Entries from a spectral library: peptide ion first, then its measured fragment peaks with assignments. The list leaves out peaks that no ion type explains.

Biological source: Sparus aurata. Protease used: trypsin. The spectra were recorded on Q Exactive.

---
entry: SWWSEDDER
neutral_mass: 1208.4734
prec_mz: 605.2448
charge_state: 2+
masses: [84.045, 102.055, 159.091, 175.118, 246.122, 274.117, 304.160, 419.186, 460.171, 534.213, 663.255, 750.286, 918.354, 936.364]
heights: [25, 22, 84, 38, 100, 62, 59, 15, 5, 14, 14, 69, 6, 94]
annotation: ["immonium E-H2O", "immonium E", "immonium W", "y(1)", "a(2)", "b(2)", "y(2)", "y(3)", "y(7)-NH3++", "y(4)", "y(5)", "y(6)", "y(7)-H2O", "y(7)"]
Assignment confidence: 99%

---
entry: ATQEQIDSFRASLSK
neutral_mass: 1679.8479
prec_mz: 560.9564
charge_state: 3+
masses: [129.102, 130.086, 145.097, 147.112, 155.081, 173.092, 216.134, 234.144, 448.253, 505.766, 617.825, 626.335, 681.850, 690.860, 895.502, 1010.526]
heights: [66, 100, 65, 56, 38, 39, 28, 80, 54, 44, 29, 36, 33, 61, 52, 88]
annotation: ["y(1)-H2O", "y(1)-NH3", "a(2)", "y(1)", "b(2)-H2O", "b(2)", "y(2)-H2O", "y(2)", "y(8)++", "y(9)++", "y(11)-NH3++", "y(11)++", "y(12)-H2O++", "y(12)++", "y(8)", "y(9)"]
Assignment confidence: 99%

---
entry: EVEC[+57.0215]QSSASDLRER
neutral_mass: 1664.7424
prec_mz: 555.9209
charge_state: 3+
masses: [131.081, 133.042, 159.075, 175.118, 201.122, 211.106, 229.117, 272.068, 287.133, 287.175, 289.095, 290.079, 304.160, 340.148, 344.688, 423.722, 467.238, 501.750, 510.754, 565.777, 566.270, 573.342, 574.783, 645.792, 646.288, 654.797, 671.347, 710.313, 719.318, 758.376, 768.854, 829.411, 916.444, 917.443, 1003.477]
heights: [5, 23, 8, 35, 100, 28, 16, 17, 11, 50, 16, 12, 8, 6, 4, 17, 27, 5, 97, 9, 50, 17, 62, 5, 13, 91, 7, 35, 97, 7, 6, 6, 5, 5, 7]
annotation: ["internal SA-CO", "immonium C(cam)", "internal SA", "y(1)", "a(2)", "b(2)-H2O", "b(2)", "internal EC[+57.0215]-H2O", "y(2)-NH3", "y(4)++", "internal C[+57.0215]Q", "internal EC[+57.0215]", "y(2)", "b(3)-H2O", "y(5)++", "y(7)++", "y(8)++", "y(9)-H2O++", "y(9)++", "y(10)-H2O++", "y(10)-NH3++", "y(4)", "y(10)++", "y(11)-H2O++", "y(11)-NH3++", "y(11)++", "y(5)-NH3", "y(12)-H2O++", "y(12)++", "y(6)-NH3", "y(13)++", "y(7)-NH3", "y(8)-NH3", "y(8)-NH3 isotope", "y(9)-NH3"]
Assignment confidence: 99%